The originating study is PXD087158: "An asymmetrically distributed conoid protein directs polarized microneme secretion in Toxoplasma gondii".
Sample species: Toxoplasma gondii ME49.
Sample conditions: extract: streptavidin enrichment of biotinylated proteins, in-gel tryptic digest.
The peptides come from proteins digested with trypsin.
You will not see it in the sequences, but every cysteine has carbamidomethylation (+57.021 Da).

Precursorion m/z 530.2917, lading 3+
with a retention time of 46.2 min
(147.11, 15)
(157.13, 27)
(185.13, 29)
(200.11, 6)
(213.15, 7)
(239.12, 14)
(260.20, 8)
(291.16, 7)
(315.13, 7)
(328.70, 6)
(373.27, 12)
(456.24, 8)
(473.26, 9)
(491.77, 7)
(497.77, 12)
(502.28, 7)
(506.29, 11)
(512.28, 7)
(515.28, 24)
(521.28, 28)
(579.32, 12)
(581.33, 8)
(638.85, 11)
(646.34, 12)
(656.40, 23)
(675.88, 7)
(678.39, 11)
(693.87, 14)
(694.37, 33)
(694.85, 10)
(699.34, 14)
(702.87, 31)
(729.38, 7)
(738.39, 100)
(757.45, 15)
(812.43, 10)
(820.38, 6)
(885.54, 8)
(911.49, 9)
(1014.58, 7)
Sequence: IAQDFEKTPADILK
Confidence in the match: very strong
PTMs: none
Monoisotopic mass: 1587.8508 Da
Error: +1.5 ppm
Backbone bonds with an ion: 10 of 13
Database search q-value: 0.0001
Protein match: Splicing factor 3b, subunit 3, putative (TGME49_230960, A0A125YIG4)
Protein's organism: Toxoplasma gondii
Neutral mass: 1587.853 Da
Residues the ladder does not order: P9-I12
Annotated peaks:
738.39	y13++
694.37	y12-NH3++
702.87	y12++
656.40	y6
757.45	y7
147.11	y1
693.87	y12-H2O++
638.85	y11++
581.33	y10++
885.54	y8
260.20	y2
729.38	y13-H2O++
1014.58	y9
328.70	y6++